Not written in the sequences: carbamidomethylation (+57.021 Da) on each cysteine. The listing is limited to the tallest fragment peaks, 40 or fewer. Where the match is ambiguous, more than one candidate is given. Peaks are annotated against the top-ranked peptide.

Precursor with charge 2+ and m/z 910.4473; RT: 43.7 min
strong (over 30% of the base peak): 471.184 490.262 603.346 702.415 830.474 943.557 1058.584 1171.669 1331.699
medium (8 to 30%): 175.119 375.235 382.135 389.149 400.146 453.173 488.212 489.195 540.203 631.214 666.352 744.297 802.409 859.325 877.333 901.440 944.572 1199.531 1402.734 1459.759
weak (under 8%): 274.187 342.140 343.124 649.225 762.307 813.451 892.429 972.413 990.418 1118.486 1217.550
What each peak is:
175.119 → y1 +R
274.187 → y2 +V
375.235 → y3 +T
490.262 → y4 +D
603.346 → y5 +I
702.415 → y6 +V
830.474 → y7 +Q
943.557 → y8 +L
1058.584 → y9 +D
1171.669 → y10 +L
1331.699 → y11 +C
666.352 → y11^2+
1402.734 → y12 +A
1459.759 → y13 +G
802.409 → y15^2+ +GS
489.195 → b6
649.225 → b7 +C
762.307 → b8 +L
877.333 → b9 +D
990.418 → b10 +L
1118.486 → b11 +Q
1217.550 → b12 +V
813.451 → y7-NH3
343.124 → b4-H2O
400.146 → b5-H2O
471.184 → b6-H2O
631.214 → b7-H2O
744.297 → b8-H2O
859.325 → b9-H2O
972.413 → b10-H2O
1199.531 → b12-H2O
901.440 → precursor-H2O^2+
389.149 → internal CLD
Sequence: ESGSGACLDLQVIDTVR (prob. 0.99)
Modifications: only the fixed ones
Elemental formula: C74H126N22O29S
Residues whose order the peaks leave open: E1-S2, G3-S4

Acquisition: Sample conditions: run type: standard. Fragmentation used: HCD. The peptides are synthetic standards.